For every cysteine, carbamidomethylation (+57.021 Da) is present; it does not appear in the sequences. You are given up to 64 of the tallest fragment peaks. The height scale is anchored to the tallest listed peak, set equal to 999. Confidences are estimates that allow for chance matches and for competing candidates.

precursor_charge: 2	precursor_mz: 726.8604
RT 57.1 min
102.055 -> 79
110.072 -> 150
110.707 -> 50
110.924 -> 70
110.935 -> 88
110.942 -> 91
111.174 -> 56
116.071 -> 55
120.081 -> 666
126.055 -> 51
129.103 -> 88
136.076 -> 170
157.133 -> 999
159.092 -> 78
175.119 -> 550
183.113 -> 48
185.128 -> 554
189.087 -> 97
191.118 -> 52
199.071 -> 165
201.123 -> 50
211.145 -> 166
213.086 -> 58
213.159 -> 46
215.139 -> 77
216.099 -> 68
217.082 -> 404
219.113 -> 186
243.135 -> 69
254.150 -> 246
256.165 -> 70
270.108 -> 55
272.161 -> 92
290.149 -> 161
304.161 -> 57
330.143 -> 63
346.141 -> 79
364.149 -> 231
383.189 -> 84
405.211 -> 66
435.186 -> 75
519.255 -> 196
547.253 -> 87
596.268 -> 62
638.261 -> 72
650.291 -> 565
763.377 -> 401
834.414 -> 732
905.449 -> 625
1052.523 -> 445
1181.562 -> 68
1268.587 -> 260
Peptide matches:
1. ALSEFAALMNTER (confidence 99%)
Chemical formula: C62H101N17O21S
Share of listed intensity explained: 83%
Bonds covered: 11 of 12
Protein match: CD109 antigen (CD109, Q6YHK3)
Protein positions: 1190-1202
Measured neutral mass: 1451.706 Da
Stretches of unproven order: A1-L2
Labelled peaks:
  102.055 E immonium
  120.081 F immonium
  157.133 a2
  175.119 y1
  183.113 internal LS-H2O
  185.128 b2
  189.087 internal SE-CO
  191.118 internal FA-CO
  199.071 internal SE-H2O
  201.123 internal LS
  216.099 internal NT
  217.082 internal SE
  219.113 internal FA
  254.150 b3-H2O
  256.165 internal AAL
  272.161 b3
  290.149 internal FAA
  304.161 y2
  346.141 internal SEF-H2O
  364.149 internal SEF
  383.189 b4-H2O
  405.211 y3
  435.186 internal SEFA
  519.255 y4
  650.291 y5
  763.377 y6
  834.414 y7
  905.449 y8
  1052.523 y9
  1181.562 y10
  1268.587 y11

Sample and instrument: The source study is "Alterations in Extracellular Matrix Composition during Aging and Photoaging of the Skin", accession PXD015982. This sample is of Homo sapiens origin. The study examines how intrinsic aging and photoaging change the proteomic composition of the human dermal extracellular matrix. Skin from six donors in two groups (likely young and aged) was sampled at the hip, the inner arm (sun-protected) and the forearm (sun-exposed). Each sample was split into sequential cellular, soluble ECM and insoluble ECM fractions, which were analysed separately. Recorded for this sample: material: skin, inner arm (sun-protected). Digestion enzyme: trypsin. Run on LTQ Orbitrap Velos.